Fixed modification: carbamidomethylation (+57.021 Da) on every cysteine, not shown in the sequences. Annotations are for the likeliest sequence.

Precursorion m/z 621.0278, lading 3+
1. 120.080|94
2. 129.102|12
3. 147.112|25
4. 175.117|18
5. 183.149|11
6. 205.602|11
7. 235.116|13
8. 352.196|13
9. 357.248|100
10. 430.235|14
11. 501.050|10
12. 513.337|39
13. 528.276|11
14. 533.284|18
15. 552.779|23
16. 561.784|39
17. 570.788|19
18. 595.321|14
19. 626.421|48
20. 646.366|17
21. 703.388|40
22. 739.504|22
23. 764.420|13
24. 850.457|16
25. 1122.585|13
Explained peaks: [(357.248, "y3"), (120.080, "immonium F"), (626.421, "y6"), (703.388, "b7"), (513.337, "y5"), (561.784, "b11(2+)"), (147.112, "y1"), (552.779, "b11-H2O(2+)"), (739.504, "y7"), (533.284, "b5"), (646.366, "b6"), (850.457, "b8"), (235.116, "b2"), (1122.585, "b11"), (352.196, "b7(2+)"), (129.102, "y1-H2O")]
Match: HPQAVLGFGNTLLGVPLK 0.99
Molecular formula: C87H141N23O22
Precursor mass error: -0.3 ppm
Explained intensity: 82%
Bonds covered: 10 of 17
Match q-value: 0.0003
Precursor neutral mass: 1860.062 Da
Residues whose order the peaks leave open: H1-P2, Q3-V5, G9-T11, G14-V15, P16-L17

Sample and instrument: The protease used was trypsin. Acquisition details: instrument Orbitrap Exploris 480, fragmentation HCD.